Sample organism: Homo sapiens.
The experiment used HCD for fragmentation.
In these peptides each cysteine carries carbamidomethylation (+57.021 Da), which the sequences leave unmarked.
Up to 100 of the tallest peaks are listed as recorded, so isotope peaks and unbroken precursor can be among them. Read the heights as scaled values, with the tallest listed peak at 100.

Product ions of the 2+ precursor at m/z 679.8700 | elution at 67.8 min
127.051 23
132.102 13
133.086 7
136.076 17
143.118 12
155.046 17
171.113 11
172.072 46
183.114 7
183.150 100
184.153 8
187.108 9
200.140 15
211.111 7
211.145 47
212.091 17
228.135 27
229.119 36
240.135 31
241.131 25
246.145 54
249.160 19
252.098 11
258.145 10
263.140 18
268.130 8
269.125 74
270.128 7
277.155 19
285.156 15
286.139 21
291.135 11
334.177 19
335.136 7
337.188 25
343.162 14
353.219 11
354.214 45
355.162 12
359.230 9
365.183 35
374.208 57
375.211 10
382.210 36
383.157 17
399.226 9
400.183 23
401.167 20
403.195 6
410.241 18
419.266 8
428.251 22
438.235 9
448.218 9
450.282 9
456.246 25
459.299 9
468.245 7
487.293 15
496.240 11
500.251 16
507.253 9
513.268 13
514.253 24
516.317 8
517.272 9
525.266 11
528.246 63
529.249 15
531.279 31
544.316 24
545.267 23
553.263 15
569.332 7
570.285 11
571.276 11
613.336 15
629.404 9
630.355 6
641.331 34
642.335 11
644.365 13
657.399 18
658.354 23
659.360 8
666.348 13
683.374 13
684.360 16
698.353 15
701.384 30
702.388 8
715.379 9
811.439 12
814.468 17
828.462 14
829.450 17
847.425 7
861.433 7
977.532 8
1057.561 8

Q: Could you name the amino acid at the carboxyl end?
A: Leucine or isoleucine [L/I].

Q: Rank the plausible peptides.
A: GNPIYLGLN(deam)GLNL, 0.99

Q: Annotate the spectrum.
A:
132.102,y1
136.076,imm(Y)
155.046,b2-NH3
172.072,b2
228.135,y2-H2O
229.119,y2-NH3
241.131,a3
246.145,y2
252.098,b3-NH3
269.125,b3
270.128,b3 isotope
285.156,internal GLN
286.139,internal GLN(deam)
334.177,internal YLG
343.162,internal GLN(deam)G
354.214,a4
359.230,y3
365.183,b4-NH3
374.208,internal PIY
375.211,internal PIY isotope
382.210,b4
399.226,y4-NH3
400.183,internal N(deam)GLN
487.293,internal PIYL
514.253,y5-NH3
528.246,b5-NH3
529.249,b5-NH3 isotope
531.279,y5
544.316,internal PIYLG
641.331,b6-NH3
642.335,b6-NH3 isotope
644.365,y6
657.399,internal PIYLGL
658.354,b6
659.360,b6 isotope
684.360,y7-NH3
698.353,b7-NH3
701.384,y7
702.388,y7 isotope
715.379,b7
811.439,b8-NH3
814.468,y8
828.462,b8
977.532,y9

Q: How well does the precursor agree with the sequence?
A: The theoretical value, m/z 679.8694, yields a relative error of +0.9 ppm.

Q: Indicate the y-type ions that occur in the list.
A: y1, y2, y3, y5, y6, y7, y8 and y9.